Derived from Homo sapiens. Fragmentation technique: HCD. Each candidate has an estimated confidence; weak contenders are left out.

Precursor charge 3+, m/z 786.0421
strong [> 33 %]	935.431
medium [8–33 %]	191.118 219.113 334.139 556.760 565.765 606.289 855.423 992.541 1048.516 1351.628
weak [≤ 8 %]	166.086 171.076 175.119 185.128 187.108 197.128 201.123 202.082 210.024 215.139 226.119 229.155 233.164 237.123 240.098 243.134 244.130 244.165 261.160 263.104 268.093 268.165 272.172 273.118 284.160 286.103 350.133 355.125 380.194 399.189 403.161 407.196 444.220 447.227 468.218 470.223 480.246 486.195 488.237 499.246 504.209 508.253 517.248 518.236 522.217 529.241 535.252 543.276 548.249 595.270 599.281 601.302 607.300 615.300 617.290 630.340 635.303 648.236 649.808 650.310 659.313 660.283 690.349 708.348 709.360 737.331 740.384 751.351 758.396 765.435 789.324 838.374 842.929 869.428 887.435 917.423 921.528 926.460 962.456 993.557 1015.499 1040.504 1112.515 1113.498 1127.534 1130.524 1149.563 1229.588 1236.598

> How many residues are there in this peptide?
A total of 20 residues.

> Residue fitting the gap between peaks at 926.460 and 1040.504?
The observed gap, 114.044, agrees with the residue mass of asparagine (N), 114.043.

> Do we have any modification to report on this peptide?
Yes (deamidation on N9).

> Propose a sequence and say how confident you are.
ELHHLQEQN(deam)VSNAFLDKGEF
Posterior probability: 98%

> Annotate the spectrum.
- y1+, 166.086
- a2+, 215.139
- b2+, 243.134
- internal SNA, 273.118
- y3-H2O+, 334.139
- b3+, 380.194
- b7++, 444.220
- internal AFLD, 447.227
- y4+, 480.246
- b4-H2O+, 499.246
- b8++, 508.253
- b4+, 517.248
- b9-H2O++, 556.760
- b9++, 565.765
- y5+, 595.270
- b10-H2O++, 606.289
- b10++, 615.300
- b5+, 630.340
- b11-H2O++, 649.808
- b11-NH3++, 650.310
- y6-H2O+, 690.349
- y6+, 708.348
- b6-H2O+, 740.384
- b13++, 751.351
- b6+, 758.396
- y7+, 855.423
- b7-H2O+, 869.428
- b7+, 887.435
- y8+, 926.460
- b8+, 1015.499
- y9+, 1040.504
- b9-H2O+, 1112.515
- b9-NH3+, 1113.498
- y10+, 1127.534
- b9+, 1130.524
- b10+, 1229.588

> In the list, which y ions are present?
y1, y4, y5, y6, y7, y8, y9 and y10.

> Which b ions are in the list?
b2, b3, b4, b5, b6, b7, b8, b9, b10 and b13.